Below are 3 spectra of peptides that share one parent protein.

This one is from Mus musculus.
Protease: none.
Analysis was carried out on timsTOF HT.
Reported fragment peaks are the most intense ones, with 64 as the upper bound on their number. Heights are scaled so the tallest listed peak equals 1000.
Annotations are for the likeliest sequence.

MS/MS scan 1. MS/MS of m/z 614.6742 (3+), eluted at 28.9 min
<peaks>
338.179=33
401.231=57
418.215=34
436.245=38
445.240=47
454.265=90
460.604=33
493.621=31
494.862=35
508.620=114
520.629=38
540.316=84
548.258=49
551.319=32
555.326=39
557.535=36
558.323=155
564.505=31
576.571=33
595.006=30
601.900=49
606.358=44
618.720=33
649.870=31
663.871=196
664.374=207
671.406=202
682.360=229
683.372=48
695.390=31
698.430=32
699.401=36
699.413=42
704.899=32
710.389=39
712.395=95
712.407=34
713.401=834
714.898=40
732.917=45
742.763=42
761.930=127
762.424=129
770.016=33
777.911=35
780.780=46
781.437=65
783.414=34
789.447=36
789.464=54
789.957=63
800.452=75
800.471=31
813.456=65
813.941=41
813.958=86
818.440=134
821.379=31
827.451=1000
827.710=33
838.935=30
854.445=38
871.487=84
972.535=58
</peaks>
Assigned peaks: y13 2+ 699.401 | b5 445.240 | b6 558.323 | b7 671.406 | b8 800.452 | b9 871.487 | b9 2+ 436.245 | b10 972.535 | b13 2+ 663.871 | b14 2+ 713.401 | b15 2+ 761.930 | b16 2+ 827.451 | b6-H2O 540.316 | b8-NH3 783.414 | b14-NH3 2+ 704.899 | b16-H2O 2+ 818.440 | int(PKEV) 454.265 | int(PKEVP) 551.319 | int(PKEVPM) 682.360 | b13 2+ 13C 664.374 | b15 2+ 13C 762.424
Best candidate: ASKSAILEATPKEVPMVA (confidence 0.99)

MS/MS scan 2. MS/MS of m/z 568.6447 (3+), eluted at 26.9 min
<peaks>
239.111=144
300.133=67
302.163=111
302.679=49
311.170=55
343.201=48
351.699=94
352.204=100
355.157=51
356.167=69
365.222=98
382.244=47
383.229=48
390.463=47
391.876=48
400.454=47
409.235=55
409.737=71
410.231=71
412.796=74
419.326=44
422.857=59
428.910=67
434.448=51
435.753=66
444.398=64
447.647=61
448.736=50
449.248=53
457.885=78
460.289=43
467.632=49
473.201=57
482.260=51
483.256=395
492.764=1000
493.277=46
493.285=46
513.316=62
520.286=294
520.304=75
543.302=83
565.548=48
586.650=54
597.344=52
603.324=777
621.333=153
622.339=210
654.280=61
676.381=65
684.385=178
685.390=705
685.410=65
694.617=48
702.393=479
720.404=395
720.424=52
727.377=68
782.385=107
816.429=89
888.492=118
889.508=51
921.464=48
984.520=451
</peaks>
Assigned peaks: y6 685.390 | y6 2+ 343.201 | y7 816.429 | y9 984.520 | y9 2+ 492.764 | b2 239.111 | b4 449.248 | b5 520.286 | b6 621.333 | b6 2+ 311.170 | b7 720.404 | b8 2+ 409.235 | b9 888.492 | y13-NH3 2+ 676.381 | b6-H2O 603.324 | b6-H2O 2+ 302.163 | b7-H2O 702.393 | b7-H2O 2+ 351.699 | b9-H2O 2+ 435.753 | int(TPIA) 383.229 | int(PQEK) 483.256
Best candidate: HTPIATVPAMPQEKLA (confidence 0.99)

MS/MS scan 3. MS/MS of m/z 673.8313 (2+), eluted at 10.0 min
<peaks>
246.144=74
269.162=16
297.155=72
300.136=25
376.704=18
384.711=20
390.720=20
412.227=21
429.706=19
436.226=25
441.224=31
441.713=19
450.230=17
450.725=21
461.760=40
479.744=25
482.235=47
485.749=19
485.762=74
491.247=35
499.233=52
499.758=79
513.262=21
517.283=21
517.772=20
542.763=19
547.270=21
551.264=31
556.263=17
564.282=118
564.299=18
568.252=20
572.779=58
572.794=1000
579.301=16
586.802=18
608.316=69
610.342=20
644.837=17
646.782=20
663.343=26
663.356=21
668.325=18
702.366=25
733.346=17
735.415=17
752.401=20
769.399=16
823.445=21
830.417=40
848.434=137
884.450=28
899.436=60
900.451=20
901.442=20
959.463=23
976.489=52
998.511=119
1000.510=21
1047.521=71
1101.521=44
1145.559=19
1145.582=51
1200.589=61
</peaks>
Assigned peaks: y2 246.144 | y6 663.343 | y8 848.434 | y9 976.489 | y10 1047.521 | y11 2+ 572.794 | y12 2+ 608.316 | b3 300.136 | b5 499.233 | b6 556.263 | b10 2+ 485.749 | b11 1101.521 | b11 2+ 551.264 | b12 1200.589 | y8-H2O 830.417 | y9-NH3 959.463 | y9-H2O 2+ 479.744 | y11-NH3 2+ 564.282 | int(PAQ) 297.155 | int(PAQGQ) 482.235
Best candidate: MAPAQGQKASMVQ (confidence 0.99)

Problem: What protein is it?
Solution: Ribosome-binding protein 1 (Rrbp1, Q99PL5).